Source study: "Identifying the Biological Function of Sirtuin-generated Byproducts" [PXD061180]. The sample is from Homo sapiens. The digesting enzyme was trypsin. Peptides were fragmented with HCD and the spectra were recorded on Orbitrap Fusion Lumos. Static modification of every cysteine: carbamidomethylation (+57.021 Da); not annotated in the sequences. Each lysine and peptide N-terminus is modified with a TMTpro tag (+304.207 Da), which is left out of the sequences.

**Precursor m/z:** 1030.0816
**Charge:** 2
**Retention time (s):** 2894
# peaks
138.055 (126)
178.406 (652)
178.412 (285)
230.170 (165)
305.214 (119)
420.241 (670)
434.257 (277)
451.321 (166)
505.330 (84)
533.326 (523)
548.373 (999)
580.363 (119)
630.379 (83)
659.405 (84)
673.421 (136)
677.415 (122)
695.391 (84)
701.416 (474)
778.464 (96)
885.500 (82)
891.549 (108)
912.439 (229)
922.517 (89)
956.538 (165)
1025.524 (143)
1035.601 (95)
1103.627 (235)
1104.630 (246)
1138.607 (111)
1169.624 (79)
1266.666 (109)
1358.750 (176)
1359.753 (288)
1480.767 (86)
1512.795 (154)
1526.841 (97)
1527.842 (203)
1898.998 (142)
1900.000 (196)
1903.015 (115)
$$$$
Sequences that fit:
1. DLPAPSAPDLTEPK: 0.99
Modifications: only the fixed ones
Formula: C80[13C]14H153N17[15N]4O29
Monoisotopic mass: 2058.1494 Da
Error: -0.4 ppm
Intensity explained: 59%
Cleavages seen: 11 of 13
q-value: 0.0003
From protein: Glucosidase 2 subunit beta (PRKCSH, P14314)
Residues: 288-301
Precursor neutral mass: 2058.149 Da
Residues whose order the peaks leave open: P5-S6, P8-D9
Identified fragments: 548.373 y2, 420.241 b1, 533.326 b2, 701.416 b4, 1359.753 y10 isotope, 1104.630 y7 isotope, 1103.627 y7, 1358.750 y10, 451.321 y1, 956.538 b7, 673.421 a4, 677.415 y3, 305.214 intact tag, 891.549 y5, 1526.841 y12, 778.464 y4, 659.405 y3-H2O, 505.330 a2, 630.379 b3, 885.500 b6